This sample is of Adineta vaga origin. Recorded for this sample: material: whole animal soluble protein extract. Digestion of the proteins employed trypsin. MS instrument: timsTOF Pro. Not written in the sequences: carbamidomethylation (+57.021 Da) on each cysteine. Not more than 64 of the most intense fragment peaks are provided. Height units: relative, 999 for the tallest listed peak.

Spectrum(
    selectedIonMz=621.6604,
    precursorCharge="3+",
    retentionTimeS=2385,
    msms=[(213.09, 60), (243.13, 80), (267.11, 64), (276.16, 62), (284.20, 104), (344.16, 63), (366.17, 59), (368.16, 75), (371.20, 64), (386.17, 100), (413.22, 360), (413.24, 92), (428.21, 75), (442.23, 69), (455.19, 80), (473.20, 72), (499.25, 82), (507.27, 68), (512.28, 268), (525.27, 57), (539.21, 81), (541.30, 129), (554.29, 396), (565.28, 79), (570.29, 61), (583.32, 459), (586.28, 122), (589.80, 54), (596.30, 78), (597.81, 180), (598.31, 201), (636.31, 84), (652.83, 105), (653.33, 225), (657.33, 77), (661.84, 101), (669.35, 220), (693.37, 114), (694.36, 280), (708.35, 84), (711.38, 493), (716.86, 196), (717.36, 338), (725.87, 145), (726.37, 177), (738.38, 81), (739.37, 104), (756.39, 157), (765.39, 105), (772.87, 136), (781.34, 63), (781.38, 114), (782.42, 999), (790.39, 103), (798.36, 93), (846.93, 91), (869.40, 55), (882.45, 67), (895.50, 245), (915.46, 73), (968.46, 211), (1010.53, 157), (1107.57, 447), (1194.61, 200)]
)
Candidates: {"VAIEQQSPDIAQAVHEK": "50%", "VALEQQSPDIAQAVHEK": "50%"}
I/L variants: identical fragment masses.
Peaks accounted for, assuming the first:
- 276.16: y2
- 413.22: y3
- 512.28: y4
- 583.32: y5
- 711.38: y6
- 782.42: y7
- 895.50: y8
- 1010.53: y9
- 1107.57: y10
- 554.29: y10^2+
- 1194.61: y11
- 597.81: y11^2+
- 661.84: y12^2+
- 725.87: y13^2+
- 790.39: y14^2+
- 846.93: y15^2+
- 882.45: y16^2+
- 284.20: b3
- 413.24: b4
- 541.30: b5
- 669.35: b6
- 756.39: b7
- 968.46: b9
- 693.37: y6-H2O
- 694.36: y6-NH3
- 765.39: y7-NH3
- 652.83: y12-H2O^2+
- 653.33: y12-NH3^2+
- 716.86: y13-H2O^2+
- 717.36: y13-NH3^2+
- 781.38: y14-H2O^2+
- 738.38: b7-H2O
- 739.37: b7-NH3
- 213.09: internal-PD
- 243.13: internal-IE
- 267.11: internal-HE
- 344.16: internal-QQS
- 366.17: internal-VHE
- 368.16: internal-EQQ-H2O
- 371.20: internal-IEQ
- 386.17: internal-EQQ
- 428.21: internal-DIAQ
- 442.23: internal-AIEQ
- 473.20: internal-EQQS
- 499.25: internal-IEQQ
- 525.27: internal-PDIAQ
- 596.30: internal-PDIAQA
- 598.31: y11^2+ 13C
- 726.37: y13^2+ 13C